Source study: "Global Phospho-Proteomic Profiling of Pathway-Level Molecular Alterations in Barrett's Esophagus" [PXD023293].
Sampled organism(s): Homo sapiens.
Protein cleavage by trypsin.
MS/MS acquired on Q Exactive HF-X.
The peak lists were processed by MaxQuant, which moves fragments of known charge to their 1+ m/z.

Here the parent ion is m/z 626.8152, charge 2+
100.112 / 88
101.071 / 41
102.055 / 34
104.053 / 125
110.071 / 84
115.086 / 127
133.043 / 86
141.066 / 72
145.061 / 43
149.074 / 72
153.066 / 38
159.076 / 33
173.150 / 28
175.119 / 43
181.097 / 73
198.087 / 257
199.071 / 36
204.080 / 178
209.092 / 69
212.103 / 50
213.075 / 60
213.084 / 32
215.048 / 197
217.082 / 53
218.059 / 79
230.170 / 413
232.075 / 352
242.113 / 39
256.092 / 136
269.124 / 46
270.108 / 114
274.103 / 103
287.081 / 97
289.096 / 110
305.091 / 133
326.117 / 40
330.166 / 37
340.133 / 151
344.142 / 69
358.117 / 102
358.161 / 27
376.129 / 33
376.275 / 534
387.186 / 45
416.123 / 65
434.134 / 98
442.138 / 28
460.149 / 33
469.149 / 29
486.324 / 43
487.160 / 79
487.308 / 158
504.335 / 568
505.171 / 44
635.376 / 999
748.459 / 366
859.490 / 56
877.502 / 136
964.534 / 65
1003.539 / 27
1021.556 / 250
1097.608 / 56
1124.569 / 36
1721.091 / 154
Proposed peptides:
- AC(+57.02)GSEIMQK(+229.16), 0.99
Modifications: carbamidomethylation on C2 and a TMT 6/10/11-plex tag on K9; Precursor mass error: +0.3 ppm; Share of listed intensity explained: 72%; Backbone bonds with an ion: 7 of 8; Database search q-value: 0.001; From protein: Desmoplakin (DSP, P15924); Protein positions: 1279-1287; Protein's organism: Homo sapiens; Observed mass: 1251.616 Da; Stretches of unproven order: A1-C2
Assigned peaks: y(1) 376.275 | y(2) 504.335 | y(3) 635.376 | y(4) 748.459 | y(5) 877.502 | y(6) 964.534 | y(7) 1021.556 | b(2) 232.075 | b(3) 289.096 | b(4) 376.129 | b(5) 505.171 | y(2)-H2O 486.324 | y(2)-NH3 487.308 | y(5)-H2O 859.490 | y(7)-H2O 1003.539 | b(4)-H2O 358.117 | b(5)-H2O 487.160 | a(2) 204.080 | int GS 145.061 | int SE-H2O 199.071 | int SE 217.082 | int C(+57.02)G 218.059 | int GSE-H2O 256.092 | int GSE 274.103 | int C(+57.02)GS-H2O 287.081 | int C(+57.02)GS 305.091 | int SEI 330.166 | int GSEI 387.186 | int C(+57.02)GSE 434.134 | imm(Q) 101.071 | imm(E) 102.055 | imm(M) 104.053 | imm(C(cam)) 133.043 | whole tag 230.170